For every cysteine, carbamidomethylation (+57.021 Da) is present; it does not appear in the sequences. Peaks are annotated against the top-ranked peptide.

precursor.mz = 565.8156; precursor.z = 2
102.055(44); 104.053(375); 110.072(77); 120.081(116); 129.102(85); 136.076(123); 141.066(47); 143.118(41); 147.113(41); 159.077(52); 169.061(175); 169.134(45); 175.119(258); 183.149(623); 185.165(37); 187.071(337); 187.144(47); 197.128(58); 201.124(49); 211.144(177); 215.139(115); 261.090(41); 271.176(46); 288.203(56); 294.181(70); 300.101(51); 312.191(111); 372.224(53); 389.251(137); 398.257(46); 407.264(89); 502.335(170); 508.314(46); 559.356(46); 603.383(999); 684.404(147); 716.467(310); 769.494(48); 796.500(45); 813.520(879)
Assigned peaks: 175.119 [y1], 288.203 [y2], 389.251 [y3], 502.335 [y4], 603.383 [y5], 716.467 [y6], 813.520 [y7], 407.264 [y7++], 187.071 [b2], 271.176 [y2-NH3], 372.224 [y3-NH3], 796.500 [y7-NH3], 398.257 [y7-H2O++], 169.061 [b2-H2O], 300.101 [b3-H2O], 102.055 [a1], 159.077 [a2], 183.149 [PI-CO internal], 187.144 [IT-CO internal], 197.128 [IT-H2O internal], 211.144 [PI internal], 215.139 [IT internal], 294.181 [PIT-H2O internal], 312.191 [PIT internal], 104.053 [immonium M]
Possible sequences:
#1 EGMPITLTIR | 99%
Modifications: none | Theoretical neutral mass: 1129.6165 Da | Error: +0.1 ppm | Intensity explained: 84% | Cleavages seen: 8 of 9 | Protein's organism: Homo sapiens | Order taken from the database: E1-G2

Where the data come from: organism=Homo sapiens. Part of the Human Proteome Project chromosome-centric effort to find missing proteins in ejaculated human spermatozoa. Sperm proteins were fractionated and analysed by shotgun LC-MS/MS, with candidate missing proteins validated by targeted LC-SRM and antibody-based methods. Conditions of this sample: material: ejaculated spermatozoa. Proteins were digested with trypsin. Dissociation method: HCD.